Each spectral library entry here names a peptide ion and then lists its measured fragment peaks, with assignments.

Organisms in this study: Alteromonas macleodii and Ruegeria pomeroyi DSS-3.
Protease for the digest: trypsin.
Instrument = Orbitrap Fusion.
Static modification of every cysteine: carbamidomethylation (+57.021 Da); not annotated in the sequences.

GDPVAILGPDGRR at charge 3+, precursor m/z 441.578
{638.325, 999}
{477.777, 912} = y9 2+
{217.137, 859}
{169.133, 688}
{175.119, 453} = y1
{491.257, 428}
{527.311, 383} = y10 2+
{172.115, 298}
{567.268, 280}
{268.165, 266} = int. PVA
{197.128, 255}
{385.716, 253} = y7 2+
{203.118, 220}
{157.133, 219}
{575.838, 203} = y11 2+
{329.174, 198} = y6 2+
{194.624, 191} = y3 2+
{245.131, 188}
{547.783, 172}
{291.672, 171}
{420.202, 166}
{751.408, 160}
{681.367, 160}
{388.241, 153} = y3
{185.128, 149}
{199.180, 132}
{251.121, 127}
{753.404, 122} = y7-NH3
{658.351, 111}
{531.314, 107}
{173.055, 91} = b2
{582.327, 90}
{314.169, 86}
{610.331, 82}
{557.302, 78}
{158.093, 76} = y1-NH3
{384.562, 74} = y11 3+ M+1
{270.108, 74} = b3
{381.249, 71} = int. PVAI
{434.235, 69}
{614.325, 69}
{218.149, 68}
{653.374, 67}
{384.231, 67} = y11 3+
{620.312, 66}
{729.422, 65}
{402.270, 64}
{300.664, 58} = y5 2+
{289.162, 58}
{604.329, 57}
{386.885, 57}
{332.229, 55}
{272.135, 55}
{657.342, 54} = y6
{630.358, 54}
{171.113, 53}
{284.196, 53} = int. VAI
{253.166, 53}
{353.254, 53}
{232.140, 51}
{356.210, 50}
{560.345, 50}
{447.257, 49}
{597.314, 49}
Confidence in the match: very high

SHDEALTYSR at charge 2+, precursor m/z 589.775
{954.451, 999} = y8
{225.098, 996} = b2
{839.425, 408} = y7
{710.382, 286} = y6
{208.072, 239}
{546.259, 233} = y9 2+
{340.125, 229} = b3
{197.103, 219} = a2
{639.345, 169} = y5
{526.262, 144} = y4
{253.093, 111} = int. HD
{167.093, 108}
{195.087, 103}
{322.114, 101} = b3-H2O
{175.119, 99} = y1
{563.252, 89}
{166.061, 84}
{469.168, 80} = b4
{207.088, 79} = b2-H2O
{179.093, 77}
{152.082, 71}
{540.205, 68} = b5
{821.414, 61} = y7-H2O
{936.441, 60} = y8-H2O
{245.124, 60} = y2-NH3
{316.114, 58} = int. DEA
{425.215, 58} = y3
{262.151, 45} = y2
{408.188, 44} = y3-NH3
{180.077, 41}
{245.077, 35} = int. DE
{410.130, 35}
{537.254, 34} = y9-H2O 2+
{158.092, 33} = y1-NH3
{580.770, 31} = precursor-H2O 2+
{509.236, 29} = y4-NH3
{441.173, 28} = a4
{653.286, 24} = b6
{382.135, 23} = int. HDE
{190.061, 23}
{512.225, 22}
{364.124, 21} = int. HDE-H2O
{237.123, 19}
{910.424, 19}
{522.194, 19} = b5-H2O
{150.066, 19}
{281.088, 18}
{453.172, 16} = int. HDEA
{572.258, 16}
{451.156, 15} = b4-H2O
{162.066, 15}
{304.104, 15}
{429.199, 15} = int. DEAL
{181.108, 14}
{566.256, 14}
{964.435, 14}
{530.246, 14}
{736.325, 14} = b7-H2O
{928.488, 12}
{305.086, 12}
{286.176, 12} = int. ALT
{464.746, 12}
{551.251, 11}
{622.319, 11} = y5-NH3
Confidence in the match: very high

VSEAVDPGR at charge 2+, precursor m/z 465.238
{329.193, 999} = y3
{614.326, 164} = y6
{830.401, 130} = y8
{159.113, 100} = a2
{743.369, 98} = y7
{187.108, 86} = b2
{444.221, 85} = y4
{175.119, 81} = y1
{217.082, 77} = int. SE
{288.119, 74} = int. SEA
{543.289, 73} = y5
{298.140, 67} = b3-H2O
{169.097, 61} = b2-H2O
{312.166, 60} = y3-NH3
{189.087, 50} = int. SE-CO
{199.072, 30} = int. SE-H2O
{387.187, 29} = b4
{316.151, 22} = b3
{201.087, 19} = int. EA
{725.358, 18} = y7-H2O
{812.391, 17} = y8-H2O
{369.177, 16} = b4-H2O
{311.183, 15} = y3-H2O
{270.109, 14} = int. DPG
{282.146, 14}
{276.167, 14}
{155.082, 14} = int. PG
{359.193, 13} = a4
{173.092, 12} = int. EA-CO
{296.670, 12}
{172.108, 12}
{427.195, 11} = y4-NH3
{171.077, 11}
{254.153, 10}
{215.103, 10} = int. VD
{269.161, 10}
Confidence in the match: very high

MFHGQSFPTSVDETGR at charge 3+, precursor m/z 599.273
{577.257, 999} = y5
{763.357, 775} = y7
{462.231, 626} = y4
{864.404, 537} = y8
{961.458, 493} = y9
{676.324, 409} = y6
{588.262, 404}
{659.298, 353} = y6-NH3
{817.343, 324} = b7-H2O
{835.355, 322} = b7
{333.188, 322} = y3
{688.286, 303} = b6
{193.097, 292}
{874.389, 270}
{670.276, 267} = b6-H2O
{175.119, 266} = y1
{943.447, 266} = y9-H2O
{416.175, 265} = b3
{171.113, 240} = int. PT-CO
{278.113, 228}
{601.254, 201} = b5
{404.184, 182}
{185.165, 180}
{772.384, 175}
{261.156, 175}
{199.107, 160} = int. PT
{181.097, 157} = int. PT-H2O
{221.092, 153}
{244.165, 145}
{376.184, 141}
{807.358, 136} = a7
{173.128, 136}
{358.209, 136}
{395.672, 135}
{323.143, 135} = int. HGQ
{214.086, 135}
{733.386, 132}
{159.113, 131}
{195.088, 127} = int. HG
{557.245, 126}
{251.121, 121} = a2
{539.235, 119}
{481.233, 118} = y9 2+
{250.118, 118}
{268.130, 117}
{444.219, 110} = y4-H2O
{689.281, 109}
{158.092, 108} = y1-NH3
{285.134, 108} = int. FH
{946.436, 108}
{397.186, 102}
{187.144, 102}
{674.335, 101}
{825.461, 94}
{868.534, 93}
{392.166, 93}
{177.102, 93}
{789.339, 92}
{490.223, 92}
{638.305, 92}
{201.123, 91}
{976.468, 87}
{316.162, 85} = y3-NH3
{204.134, 84}
Confidence in the match: very high

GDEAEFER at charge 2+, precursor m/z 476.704
{651.309, 999} = y5
{580.272, 823} = y4
{451.230, 778} = y3
{175.119, 728} = y1
{173.056, 662} = b2
{780.352, 384} = y6
{304.161, 270} = y2
{562.262, 245} = y4-H2O
{819.384, 244}
{201.087, 240} = int. EA
{302.098, 237} = b3
{762.344, 226} = y6-H2O
{155.081, 208}
{183.076, 188} = int. EA-H2O
{532.247, 186}
{627.393, 179}
{723.378, 177}
{201.123, 176}
{284.088, 158} = b3-H2O
{173.092, 145} = int. EA-CO
{346.183, 141}
{370.209, 141}
{245.077, 134} = int. DE
{158.092, 125} = y1-NH3
{718.343, 124}
{621.277, 120}
{287.134, 116} = y2-NH3
{217.082, 114} = int. DE-CO
{327.130, 112}
{434.203, 110} = y3-NH3
{852.418, 110}
{251.150, 109}
{309.119, 108}
{269.125, 107}
{185.165, 104}
{256.093, 101}
{277.118, 100} = int. EF
{231.113, 99}
{200.103, 97}
{249.124, 93} = int. EF-CO
{724.391, 91}
{518.293, 90}
{173.129, 87}
{461.209, 84}
{282.145, 81}
{159.113, 79}
{252.097, 78}
{647.340, 72}
{271.140, 69}
{739.415, 64}
{286.151, 63} = y2-H2O
{564.254, 63}
{274.187, 60}
{756.455, 59}
{855.524, 59}
{755.449, 57}
{416.192, 56}
{398.097, 56}
{226.119, 56}
{312.118, 55}
{259.108, 55} = int. EF-H2O
{381.070, 53}
{199.071, 53}
{254.149, 52}
Confidence in the match: very high